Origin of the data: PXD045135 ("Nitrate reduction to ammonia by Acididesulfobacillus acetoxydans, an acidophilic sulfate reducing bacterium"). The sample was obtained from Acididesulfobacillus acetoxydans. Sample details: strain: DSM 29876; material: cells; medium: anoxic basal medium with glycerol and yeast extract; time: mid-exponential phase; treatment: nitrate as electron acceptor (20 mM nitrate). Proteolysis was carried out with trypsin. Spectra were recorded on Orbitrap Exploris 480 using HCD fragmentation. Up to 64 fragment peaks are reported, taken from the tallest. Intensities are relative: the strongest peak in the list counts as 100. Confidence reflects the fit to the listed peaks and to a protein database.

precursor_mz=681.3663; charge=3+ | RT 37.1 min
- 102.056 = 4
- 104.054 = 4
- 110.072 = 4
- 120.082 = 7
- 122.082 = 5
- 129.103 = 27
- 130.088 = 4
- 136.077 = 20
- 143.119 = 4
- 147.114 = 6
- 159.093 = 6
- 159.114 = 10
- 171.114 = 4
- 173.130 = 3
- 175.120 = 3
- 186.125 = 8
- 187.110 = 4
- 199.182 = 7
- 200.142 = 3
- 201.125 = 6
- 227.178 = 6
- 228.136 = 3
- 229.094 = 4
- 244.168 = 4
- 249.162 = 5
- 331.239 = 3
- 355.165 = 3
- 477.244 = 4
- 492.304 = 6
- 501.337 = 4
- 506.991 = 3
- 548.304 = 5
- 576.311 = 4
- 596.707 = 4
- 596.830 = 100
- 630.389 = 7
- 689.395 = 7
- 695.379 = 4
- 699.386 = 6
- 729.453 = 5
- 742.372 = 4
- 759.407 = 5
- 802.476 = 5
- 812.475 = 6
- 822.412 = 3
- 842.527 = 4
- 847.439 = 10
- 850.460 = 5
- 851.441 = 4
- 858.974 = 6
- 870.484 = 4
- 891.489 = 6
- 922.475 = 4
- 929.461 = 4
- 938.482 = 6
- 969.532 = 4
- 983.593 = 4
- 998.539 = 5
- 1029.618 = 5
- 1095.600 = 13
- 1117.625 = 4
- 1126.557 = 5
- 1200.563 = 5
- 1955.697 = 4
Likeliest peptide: YLKPQEYYDLVEGIALK, 99%
Monoisotopic mass: 2041.0772 Da | Mass error: -0.1 ppm | Share of listed intensity explained: 26% | Bond coverage: 8 of 16 | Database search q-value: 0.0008 | Precursor neutral mass: 2041.077 Da | Residues the ladder does not order: Y1-E6, Y8-D9, G13-I14, A15-L16
Fragment ions: 102.056 (Imm-E); 129.103 (y1-H2O); 130.088 (y1-NH3); 136.077 (Imm-Y); 147.114 (y1); 249.162 (a2); 331.239 (y3); 501.337 (y5); 630.389 (y6); 729.453 (y7); 742.372 (b6-NH3); 759.407 (b6); 842.527 (y8); 847.439 (b14-H2O++); 922.475 (b7); 1200.563 (b9)